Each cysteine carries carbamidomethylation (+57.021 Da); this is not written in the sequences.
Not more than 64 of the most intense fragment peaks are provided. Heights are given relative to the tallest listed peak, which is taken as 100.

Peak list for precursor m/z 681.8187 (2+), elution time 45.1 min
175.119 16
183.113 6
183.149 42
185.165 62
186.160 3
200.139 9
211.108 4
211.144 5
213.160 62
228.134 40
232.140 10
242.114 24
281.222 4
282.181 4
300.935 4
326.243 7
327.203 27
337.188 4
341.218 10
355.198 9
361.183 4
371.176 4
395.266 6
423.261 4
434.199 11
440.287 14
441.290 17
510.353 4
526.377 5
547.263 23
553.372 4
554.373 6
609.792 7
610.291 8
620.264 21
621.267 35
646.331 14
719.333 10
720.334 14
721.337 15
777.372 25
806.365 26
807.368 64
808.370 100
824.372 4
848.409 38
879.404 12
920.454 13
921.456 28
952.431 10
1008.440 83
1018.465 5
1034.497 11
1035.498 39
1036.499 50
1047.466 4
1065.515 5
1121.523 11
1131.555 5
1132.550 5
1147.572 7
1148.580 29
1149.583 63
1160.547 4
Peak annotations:
- y1, 175.119
- y2, 232.140
- b3, 242.114
- a4, 327.203
- b4-H2O, 337.188
- b4, 355.198
- y3, 361.183
- internal-PIC, 371.176
- y4, 547.263
- y10(2+), 609.792
- y10(2+)+i, 610.291
- y5, 646.331
- y6, 777.372
- y7, 848.409
- y8, 1008.440
- y9, 1121.523
Match: SGPICAMVWEGR, near certain, 99%
Molecular formula: C58H91N17O17S2
Theoretical neutral mass: 1361.6220 Da
Matched intensity: 25%
Bond coverage: 10 of 11
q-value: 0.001
Peptide ends: one end was not made by the enzyme
Residues the ladder does not order: S1-G2

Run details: Recorded for this sample: organism: Botrytis cinerea; strain: B05.10; material: mycelium; genotype: wild type; medium: YEPD; extract: anti-lactyllysine enriched tryptic peptides. The digestion used trypsin. Precursors were fragmented using HCD; instrument: Q Exactive HF.